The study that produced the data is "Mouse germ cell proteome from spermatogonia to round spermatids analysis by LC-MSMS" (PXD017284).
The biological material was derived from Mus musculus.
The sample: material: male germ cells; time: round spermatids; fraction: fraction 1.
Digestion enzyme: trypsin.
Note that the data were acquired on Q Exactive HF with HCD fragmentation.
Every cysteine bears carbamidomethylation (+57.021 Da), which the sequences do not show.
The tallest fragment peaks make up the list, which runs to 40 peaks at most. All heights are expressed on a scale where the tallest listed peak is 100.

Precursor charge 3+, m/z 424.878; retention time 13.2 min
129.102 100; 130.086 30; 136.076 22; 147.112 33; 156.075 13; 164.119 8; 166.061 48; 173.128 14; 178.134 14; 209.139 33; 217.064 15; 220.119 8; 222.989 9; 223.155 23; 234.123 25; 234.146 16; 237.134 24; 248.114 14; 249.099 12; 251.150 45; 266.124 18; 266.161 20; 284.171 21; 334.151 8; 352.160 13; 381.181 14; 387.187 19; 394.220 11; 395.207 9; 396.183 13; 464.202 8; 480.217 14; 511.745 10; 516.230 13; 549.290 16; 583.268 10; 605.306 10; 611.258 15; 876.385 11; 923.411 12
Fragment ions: 147.11 (y1 +K); 284.17 (y2 +H); 549.29 (y4 +HQ); 923.41 (y7 +DQM); 511.75 (y8++ +V); 387.19 (y9+++ +H); 251.15 (b2 +IH); 129.10 (y1-H2O); 130.09 (y1-NH3); 266.16 (y2-H2O); 394.22 (y3-H2O); 395.21 (y3-NH3); 396.18 (y6-NH3++); 223.16 (a2); 352.16 (int. HVD); 480.22 (int. HVDQ)
Candidate: IHVDQMHQHK
Posterior probability: 0.99
Modifications: none; Molecular formula: C54H85N19O15S; Cleavages seen: 6 of 9; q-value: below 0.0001; From protein: Intraflagellar transport protein 57 homolog (Ift57, Q8BXG3); Species: Mus musculus; Precursor neutral mass: 1271.612 Da